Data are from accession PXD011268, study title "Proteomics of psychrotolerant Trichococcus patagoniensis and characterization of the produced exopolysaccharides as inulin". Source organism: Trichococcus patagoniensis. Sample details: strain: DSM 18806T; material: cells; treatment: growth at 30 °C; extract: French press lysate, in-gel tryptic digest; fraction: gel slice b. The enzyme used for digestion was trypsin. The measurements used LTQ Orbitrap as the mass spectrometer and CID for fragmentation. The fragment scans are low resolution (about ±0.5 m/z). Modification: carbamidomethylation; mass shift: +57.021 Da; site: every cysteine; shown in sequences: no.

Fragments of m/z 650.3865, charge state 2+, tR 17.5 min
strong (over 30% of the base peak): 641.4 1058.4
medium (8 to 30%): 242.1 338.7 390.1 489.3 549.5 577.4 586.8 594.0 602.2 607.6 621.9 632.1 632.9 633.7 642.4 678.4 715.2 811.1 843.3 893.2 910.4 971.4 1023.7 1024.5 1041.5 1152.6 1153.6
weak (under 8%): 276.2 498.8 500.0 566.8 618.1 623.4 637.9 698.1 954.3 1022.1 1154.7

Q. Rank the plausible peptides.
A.
1. IKSQQLLVNEK, 0.99

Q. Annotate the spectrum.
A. y(9) (1058.4) | precursor-H2O^2 (641.4) | b(8) (910.4) | y(3) (390.1) | y(10)^2 (594.0) | b(9) (1024.5) | y(6) (715.2) | y(8) (971.4) | b(2) (242.1) | y(7) (843.3) | y(5) (602.2) | b(10)^2 (577.4) | y(4) (489.3) | y(9)-NH3 (1041.5) | y(2) (276.2) | y(8)-NH3 (954.3)

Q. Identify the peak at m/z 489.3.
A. m/z 489.3 corresponds to y(4), i.e. the last 4 residues (VNEK), charge 1+.